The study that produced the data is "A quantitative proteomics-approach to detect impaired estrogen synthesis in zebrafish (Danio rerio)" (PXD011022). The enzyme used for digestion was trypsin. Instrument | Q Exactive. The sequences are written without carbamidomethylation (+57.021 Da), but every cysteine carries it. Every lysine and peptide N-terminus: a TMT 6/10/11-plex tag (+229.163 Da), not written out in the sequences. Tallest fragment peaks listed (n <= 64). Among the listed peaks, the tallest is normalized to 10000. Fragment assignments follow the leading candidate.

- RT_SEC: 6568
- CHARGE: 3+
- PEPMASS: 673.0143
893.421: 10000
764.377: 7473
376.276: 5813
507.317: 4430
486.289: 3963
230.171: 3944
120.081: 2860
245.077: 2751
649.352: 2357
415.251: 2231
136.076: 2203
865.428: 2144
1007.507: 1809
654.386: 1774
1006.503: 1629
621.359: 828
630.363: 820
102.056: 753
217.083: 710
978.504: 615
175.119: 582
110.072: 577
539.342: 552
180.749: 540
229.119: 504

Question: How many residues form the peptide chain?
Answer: 13 residues.

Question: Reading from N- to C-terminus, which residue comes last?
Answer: The residue is lysine (K).

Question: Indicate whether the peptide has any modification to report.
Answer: No reportable modification.

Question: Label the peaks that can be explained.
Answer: {"y1": 376.276, "y2": 507.317, "y3": 654.386, "b2": 415.251, "b3": 486.289, "b4": 649.352, "b5": 764.377, "b6": 893.421, "b7": 1006.503, "a4": 621.359, "a6": 865.428, "a7": 978.504, "internal DE-CO": 217.083, "internal LD": 229.119, "internal DE": 245.077, "imm E": 102.056, "imm F": 120.081, "imm Y": 136.076, "intact tag": 230.171, "b7 M+1": 1007.507}

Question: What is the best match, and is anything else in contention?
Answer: GQAYDELLDEFMK
Probability: 0.99

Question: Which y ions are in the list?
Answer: y1, y2 and y3.

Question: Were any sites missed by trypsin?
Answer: There are none.

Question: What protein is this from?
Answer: Malic enzyme (me1, A7MC82), residues 221 to 233.